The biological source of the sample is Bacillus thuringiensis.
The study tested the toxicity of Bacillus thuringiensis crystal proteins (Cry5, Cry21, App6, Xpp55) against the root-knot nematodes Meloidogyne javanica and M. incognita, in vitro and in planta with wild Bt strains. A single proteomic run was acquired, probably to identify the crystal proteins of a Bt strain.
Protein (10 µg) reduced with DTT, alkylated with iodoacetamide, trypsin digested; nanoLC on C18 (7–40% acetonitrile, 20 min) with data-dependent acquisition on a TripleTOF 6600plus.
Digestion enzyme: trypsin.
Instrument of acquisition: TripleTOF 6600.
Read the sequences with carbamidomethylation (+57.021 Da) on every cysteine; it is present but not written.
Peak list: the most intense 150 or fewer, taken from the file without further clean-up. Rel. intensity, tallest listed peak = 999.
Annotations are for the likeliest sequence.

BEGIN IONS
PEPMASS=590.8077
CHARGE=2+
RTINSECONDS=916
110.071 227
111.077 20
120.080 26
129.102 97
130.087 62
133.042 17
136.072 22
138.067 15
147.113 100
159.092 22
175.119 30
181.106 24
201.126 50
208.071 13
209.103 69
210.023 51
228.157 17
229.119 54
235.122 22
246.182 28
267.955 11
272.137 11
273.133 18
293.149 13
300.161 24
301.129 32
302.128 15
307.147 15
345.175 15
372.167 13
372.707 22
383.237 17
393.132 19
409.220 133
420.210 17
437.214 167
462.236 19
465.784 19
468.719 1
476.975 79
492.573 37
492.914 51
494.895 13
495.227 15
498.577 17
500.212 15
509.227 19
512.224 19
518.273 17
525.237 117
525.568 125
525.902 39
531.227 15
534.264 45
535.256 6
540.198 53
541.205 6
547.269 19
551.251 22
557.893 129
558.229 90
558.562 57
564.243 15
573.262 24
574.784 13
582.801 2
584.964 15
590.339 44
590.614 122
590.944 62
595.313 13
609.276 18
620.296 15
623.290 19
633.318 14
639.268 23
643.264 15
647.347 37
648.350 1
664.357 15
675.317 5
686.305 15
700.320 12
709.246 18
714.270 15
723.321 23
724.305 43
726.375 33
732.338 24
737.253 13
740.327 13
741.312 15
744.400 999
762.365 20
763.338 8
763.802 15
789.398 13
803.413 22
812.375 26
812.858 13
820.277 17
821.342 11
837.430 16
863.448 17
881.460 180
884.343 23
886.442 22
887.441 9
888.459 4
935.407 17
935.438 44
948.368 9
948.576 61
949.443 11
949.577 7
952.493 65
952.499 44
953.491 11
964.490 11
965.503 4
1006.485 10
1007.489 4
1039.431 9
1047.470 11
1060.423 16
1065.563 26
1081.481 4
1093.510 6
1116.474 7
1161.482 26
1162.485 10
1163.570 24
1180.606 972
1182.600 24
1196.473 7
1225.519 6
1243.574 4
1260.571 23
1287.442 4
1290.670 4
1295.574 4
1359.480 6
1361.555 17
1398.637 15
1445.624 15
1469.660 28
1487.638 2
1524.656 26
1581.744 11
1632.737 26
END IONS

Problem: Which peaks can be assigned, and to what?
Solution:
y1 175.119
y7 744.400
y7 2+ 372.707
y8 881.460
y9 952.493
y10 1065.563
b2 229.119
b3 300.161
b4 437.214
b5 534.264
b6 647.347
b10 1006.485
y7-H2O 726.375
y8-H2O 863.448
a2 201.126
a4 409.220
p 1180.606
immonium H 110.071
b6 isotope 648.350
y9 isotope 953.491
b10 isotope 1007.489

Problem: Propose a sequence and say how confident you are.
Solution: DIAHPINSGTR
Posterior probability: 0.99

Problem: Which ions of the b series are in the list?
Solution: b2, b3, b4, b5, b6 and b10.

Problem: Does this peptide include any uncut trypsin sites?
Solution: No.

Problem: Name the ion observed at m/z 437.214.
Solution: m/z 437.214 is identified as b4, representing the first 4 residues (DIAH), charge 1+.

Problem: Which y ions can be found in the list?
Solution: y1, y7, y8, y9 and y10.